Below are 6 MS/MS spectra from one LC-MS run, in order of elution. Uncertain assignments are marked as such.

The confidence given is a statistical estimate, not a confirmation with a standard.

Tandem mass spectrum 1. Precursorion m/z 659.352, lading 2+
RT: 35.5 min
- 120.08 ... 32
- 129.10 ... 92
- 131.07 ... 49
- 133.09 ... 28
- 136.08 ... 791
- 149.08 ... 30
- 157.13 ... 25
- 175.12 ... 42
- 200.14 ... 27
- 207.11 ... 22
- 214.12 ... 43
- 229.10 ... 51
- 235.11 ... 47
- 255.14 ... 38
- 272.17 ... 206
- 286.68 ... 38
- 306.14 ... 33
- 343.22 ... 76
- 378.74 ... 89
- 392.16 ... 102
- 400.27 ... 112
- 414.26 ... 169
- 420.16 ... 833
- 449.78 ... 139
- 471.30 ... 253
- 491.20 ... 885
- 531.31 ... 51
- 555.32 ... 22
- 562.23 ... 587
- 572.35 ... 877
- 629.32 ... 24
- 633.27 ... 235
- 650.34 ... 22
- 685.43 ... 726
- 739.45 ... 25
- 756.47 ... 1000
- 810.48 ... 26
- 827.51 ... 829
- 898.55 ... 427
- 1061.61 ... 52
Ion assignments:
175.12: y1
272.17: y2
400.27: y3
471.30: y4
572.35: y5
685.43: y6
343.22: y6²⁺
756.47: y7
378.74: y7²⁺
827.51: y8
414.26: y8²⁺
898.55: y9
449.78: y9²⁺
1061.61: y10
531.31: y10²⁺
420.16: b3
491.20: b4
562.23: b5
633.27: b6
255.14: y2-NH3
555.32: y5-NH3
739.45: y7-NH3
810.48: y8-NH3
229.10: a2
392.16: a3
650.34: precursor-H2O²⁺
200.14: int AK
207.11: int YA-CO
214.12: int AAA
235.11: int YA
306.14: int YAA
136.08: immonium Y
Top candidate: C(+39.99)LYAAAITAKPR (75%) or other (25%)

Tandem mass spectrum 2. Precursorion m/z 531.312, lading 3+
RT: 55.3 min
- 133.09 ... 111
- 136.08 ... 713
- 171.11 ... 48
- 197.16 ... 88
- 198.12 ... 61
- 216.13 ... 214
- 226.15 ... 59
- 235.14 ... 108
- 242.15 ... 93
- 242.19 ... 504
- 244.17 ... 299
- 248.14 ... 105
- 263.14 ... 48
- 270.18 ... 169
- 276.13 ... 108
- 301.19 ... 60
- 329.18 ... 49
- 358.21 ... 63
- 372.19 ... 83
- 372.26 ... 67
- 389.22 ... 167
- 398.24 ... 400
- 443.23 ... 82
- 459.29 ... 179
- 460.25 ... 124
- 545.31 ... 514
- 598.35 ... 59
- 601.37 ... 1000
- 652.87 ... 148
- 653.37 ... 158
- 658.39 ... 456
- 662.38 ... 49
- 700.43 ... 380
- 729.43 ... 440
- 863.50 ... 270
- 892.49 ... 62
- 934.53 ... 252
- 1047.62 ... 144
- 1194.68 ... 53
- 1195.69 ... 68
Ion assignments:
244.17: y2
372.26: y3
459.29: y4
601.37: y6
301.19: y6²⁺
700.43: y7
863.50: y8
934.53: y9
1047.62: y10
1194.68: y11
270.18: b2
398.24: b3
545.31: b4
658.39: b5
729.43: b6
892.49: b7
226.15: y2-H2O
652.87: y12-H2O²⁺
653.37: y12-NH3²⁺
242.19: a2
171.11: int VA
198.12: int SK-H2O
216.13: int SK
235.14: int YV-CO
242.15: int IQ
248.14: int QF-CO
263.14: int YV
276.13: int QF
329.18: int VAAS
358.21: int AASK
389.22: int IQF
460.25: int QFLA
136.08: immonium Y
1195.69: y11 isotope
Top candidate: (+57.02)-VIQFLAYVAASKPK (75%) or other (25%)

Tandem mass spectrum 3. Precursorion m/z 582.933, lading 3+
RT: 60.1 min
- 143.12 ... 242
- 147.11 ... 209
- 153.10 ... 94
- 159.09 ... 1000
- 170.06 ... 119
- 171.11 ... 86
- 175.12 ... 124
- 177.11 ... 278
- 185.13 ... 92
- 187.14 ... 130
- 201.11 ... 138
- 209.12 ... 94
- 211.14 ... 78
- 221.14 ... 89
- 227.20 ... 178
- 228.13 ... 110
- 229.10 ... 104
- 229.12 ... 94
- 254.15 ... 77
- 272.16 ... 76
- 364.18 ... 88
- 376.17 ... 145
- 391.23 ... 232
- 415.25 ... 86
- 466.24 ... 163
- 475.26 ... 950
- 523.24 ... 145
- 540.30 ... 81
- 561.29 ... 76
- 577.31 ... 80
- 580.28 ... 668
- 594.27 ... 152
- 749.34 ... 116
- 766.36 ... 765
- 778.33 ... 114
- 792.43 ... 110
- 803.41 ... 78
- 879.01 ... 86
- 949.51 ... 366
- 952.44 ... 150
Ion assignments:
175.12: y1
466.24: y3
580.28: y4
766.36: y5
952.44: y6
229.10: b2
376.17: b3
523.24: b4
594.27: b5
749.34: y5-NH3
778.33: b7-NH3
201.11: a2
159.09: immonium W
Top candidate: PMFFANSWWNYQR (99%)
Modifications: none
Formula: C84H107N21O19S
Cleavages seen: 9 of 12

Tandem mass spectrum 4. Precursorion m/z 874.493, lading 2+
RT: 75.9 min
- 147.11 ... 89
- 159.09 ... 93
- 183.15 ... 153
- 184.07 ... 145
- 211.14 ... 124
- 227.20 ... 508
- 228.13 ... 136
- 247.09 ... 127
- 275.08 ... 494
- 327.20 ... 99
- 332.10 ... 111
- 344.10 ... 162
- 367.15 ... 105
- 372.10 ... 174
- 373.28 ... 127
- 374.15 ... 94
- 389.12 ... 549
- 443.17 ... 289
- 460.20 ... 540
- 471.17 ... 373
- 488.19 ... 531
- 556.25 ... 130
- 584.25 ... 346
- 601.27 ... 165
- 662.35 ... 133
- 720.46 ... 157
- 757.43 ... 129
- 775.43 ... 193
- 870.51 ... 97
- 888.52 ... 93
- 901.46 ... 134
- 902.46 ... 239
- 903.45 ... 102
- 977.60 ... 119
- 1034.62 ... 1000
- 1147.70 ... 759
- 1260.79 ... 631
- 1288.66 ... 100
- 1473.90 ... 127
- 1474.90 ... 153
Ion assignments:
147.11: y1
373.28: y3
720.46: y6
977.60: y9
1034.62: y10
1147.70: y11
1260.79: y12
1473.90: y15
275.08: b2
332.10: b3
389.12: b4
488.19: b5
601.27: b6
247.09: a2
460.20: a5
327.20: int GGVI
374.15: int C(+57.02)GGV
1474.90: y15 isotope
Top candidate: (+57.02)-GC(+57.02)GGVIIGSAVSFLILK (75%) or other (25%)

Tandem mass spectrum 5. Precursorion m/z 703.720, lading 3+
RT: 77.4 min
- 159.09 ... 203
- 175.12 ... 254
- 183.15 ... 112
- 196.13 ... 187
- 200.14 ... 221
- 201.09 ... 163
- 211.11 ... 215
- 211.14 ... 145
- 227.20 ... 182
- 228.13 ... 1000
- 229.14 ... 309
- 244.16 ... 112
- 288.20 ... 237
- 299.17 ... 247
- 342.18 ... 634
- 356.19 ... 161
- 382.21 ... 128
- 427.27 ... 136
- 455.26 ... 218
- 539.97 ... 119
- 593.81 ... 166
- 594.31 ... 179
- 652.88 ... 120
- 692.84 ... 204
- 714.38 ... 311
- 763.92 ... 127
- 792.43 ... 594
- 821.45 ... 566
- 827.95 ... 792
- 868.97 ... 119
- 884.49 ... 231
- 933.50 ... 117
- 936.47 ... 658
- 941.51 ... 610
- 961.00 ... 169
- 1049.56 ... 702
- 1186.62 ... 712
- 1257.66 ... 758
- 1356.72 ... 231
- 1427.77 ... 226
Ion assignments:
175.12: y1
288.20: y2
821.45: y7
936.47: y8
1049.56: y9
1186.62: y10
593.81: y10²⁺
1257.66: y11
1356.72: y12
1427.77: y13
714.38: y13²⁺
763.92: y14²⁺
792.43: y15²⁺
827.95: y16²⁺
884.49: y17²⁺
941.51: y18²⁺
228.13: b2
342.18: b3
455.26: b4
211.11: b2-NH3
200.14: a2
427.27: a4
299.17: int NIA
356.19: int QNI
594.31: y10²⁺ isotope
Top candidate: VQNIAGVAVAHIN(+0.98)GFISELR (99%)
Modifications: deamidation on N13
Formula: C94H153N27O28
Cleavages seen: 14 of 19

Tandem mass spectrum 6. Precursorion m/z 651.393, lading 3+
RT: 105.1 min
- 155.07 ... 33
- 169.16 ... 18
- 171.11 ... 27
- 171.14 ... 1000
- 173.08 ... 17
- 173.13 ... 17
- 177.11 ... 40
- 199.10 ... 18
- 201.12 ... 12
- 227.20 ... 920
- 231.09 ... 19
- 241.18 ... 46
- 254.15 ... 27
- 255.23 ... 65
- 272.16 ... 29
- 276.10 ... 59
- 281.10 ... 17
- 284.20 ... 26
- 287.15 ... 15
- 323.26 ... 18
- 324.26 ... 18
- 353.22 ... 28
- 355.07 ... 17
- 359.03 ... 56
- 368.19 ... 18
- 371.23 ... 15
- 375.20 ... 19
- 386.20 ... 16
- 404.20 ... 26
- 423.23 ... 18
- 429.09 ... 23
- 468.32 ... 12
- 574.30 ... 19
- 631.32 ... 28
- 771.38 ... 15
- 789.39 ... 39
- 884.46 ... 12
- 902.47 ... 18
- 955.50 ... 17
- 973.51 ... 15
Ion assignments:
276.10: y2
404.20: y3
574.30: y5
631.32: y6
789.39: y8
902.47: y9
973.51: y10
171.11: b2
272.16: b3
371.23: b4
771.38: y8-H2O
884.46: y9-H2O
955.50: y10-H2O
254.15: b3-H2O
353.22: b4-H2O
Top candidate: AVTVVGLLLIAIGTGGIKPC(+57.02) (90%)
Modifications: carbamidomethylation on C20
Formula: C89H158N22O24S
Cleavages seen: 10 of 19

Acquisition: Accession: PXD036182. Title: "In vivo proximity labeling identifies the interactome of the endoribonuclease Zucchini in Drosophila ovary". Taxonomy: Drosophila melanogaster. The sample: material: ovary; extract: streptavidin-enriched biotinylated peptides. The digesting enzyme was trypsin. Instrument: Orbitrap Eclipse (fragmentation by HCD).